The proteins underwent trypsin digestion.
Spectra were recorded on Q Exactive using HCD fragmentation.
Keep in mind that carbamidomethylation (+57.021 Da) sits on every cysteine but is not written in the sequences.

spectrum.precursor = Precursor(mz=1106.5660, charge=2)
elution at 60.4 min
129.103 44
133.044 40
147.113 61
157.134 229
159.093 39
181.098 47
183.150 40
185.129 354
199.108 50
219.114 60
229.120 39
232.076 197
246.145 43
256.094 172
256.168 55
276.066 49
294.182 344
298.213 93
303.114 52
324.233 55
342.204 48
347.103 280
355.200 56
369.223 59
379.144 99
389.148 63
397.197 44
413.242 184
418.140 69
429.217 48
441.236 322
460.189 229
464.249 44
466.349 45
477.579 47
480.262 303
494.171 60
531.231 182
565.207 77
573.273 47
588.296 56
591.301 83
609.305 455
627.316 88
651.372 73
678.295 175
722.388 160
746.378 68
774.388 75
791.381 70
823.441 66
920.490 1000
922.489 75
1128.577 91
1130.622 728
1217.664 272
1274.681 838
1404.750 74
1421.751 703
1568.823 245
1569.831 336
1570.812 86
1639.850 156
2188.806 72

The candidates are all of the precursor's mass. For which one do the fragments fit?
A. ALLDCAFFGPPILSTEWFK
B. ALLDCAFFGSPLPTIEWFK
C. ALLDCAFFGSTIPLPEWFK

B: ALLDCAFFGSPLPTIEWFK.

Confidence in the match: 0.99
Fragment assignments:
ion	m/z
y7	920.490
y11	1274.681
y9	1130.622
y12	1421.751
y4	609.305
b2	185.129
y2	294.182
y13 iso1	1569.831
internal-PTIE	441.236
y3	480.262
internal-DCA	347.103
y10	1217.664
y13	1568.823
a2	157.134
internal-LDCA	460.189
internal-CA	232.076
b4	413.242
y5	722.388
y14	1639.850
internal-CAF	379.144
b3	298.213
internal-PTIEW	627.316
y4-H2O	591.301
internal-PTIEWF	774.388
internal-PLPTIE	651.372
b7	791.381
y6	823.441
internal-LDC	389.148
y1	147.113
internal-DCAF	494.171
internal-AF	219.114
internal-GSPL	355.200
internal-PT	199.108
internal-DC	276.066
internal-LLD	342.204
internal-IEW	429.217
internal-PT-H2O	181.098
b5	573.273
y1-H2O	129.103
imm C(cam)	133.044
imm W	159.093
internal-LD	229.120